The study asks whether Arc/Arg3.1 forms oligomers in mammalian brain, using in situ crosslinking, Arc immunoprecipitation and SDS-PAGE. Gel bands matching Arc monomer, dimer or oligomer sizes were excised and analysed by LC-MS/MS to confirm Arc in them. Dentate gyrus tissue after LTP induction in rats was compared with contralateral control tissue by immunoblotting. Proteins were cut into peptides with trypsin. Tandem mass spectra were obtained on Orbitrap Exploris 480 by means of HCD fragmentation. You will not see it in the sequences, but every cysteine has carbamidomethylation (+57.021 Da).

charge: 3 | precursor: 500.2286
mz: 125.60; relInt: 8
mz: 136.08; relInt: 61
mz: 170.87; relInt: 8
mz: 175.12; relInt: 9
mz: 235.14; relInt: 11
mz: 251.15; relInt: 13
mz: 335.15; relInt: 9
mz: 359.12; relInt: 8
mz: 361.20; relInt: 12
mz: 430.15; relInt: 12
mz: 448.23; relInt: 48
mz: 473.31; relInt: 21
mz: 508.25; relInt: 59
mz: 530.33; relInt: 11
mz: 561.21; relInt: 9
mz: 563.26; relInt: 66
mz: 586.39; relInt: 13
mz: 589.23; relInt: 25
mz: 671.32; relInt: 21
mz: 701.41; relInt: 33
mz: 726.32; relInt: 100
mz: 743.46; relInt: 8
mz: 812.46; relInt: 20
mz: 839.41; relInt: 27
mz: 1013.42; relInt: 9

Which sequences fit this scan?
MVDNEAIYDICR 99%

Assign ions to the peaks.
136.08 Imm-Y, 175.12 y1, 335.15 y2, 359.12 int. DNE, 430.15 int. DNEA, 448.23 y3, 563.26 y4, 589.23 b5, 726.32 y5, 839.41 y6
Looks chimeric with: HLQEYQDLLNVK, 3+, precursor 500.60. Ions: 251.15 b2, 473.31 y4, 508.25 b4, 586.39 y5, 671.32 b5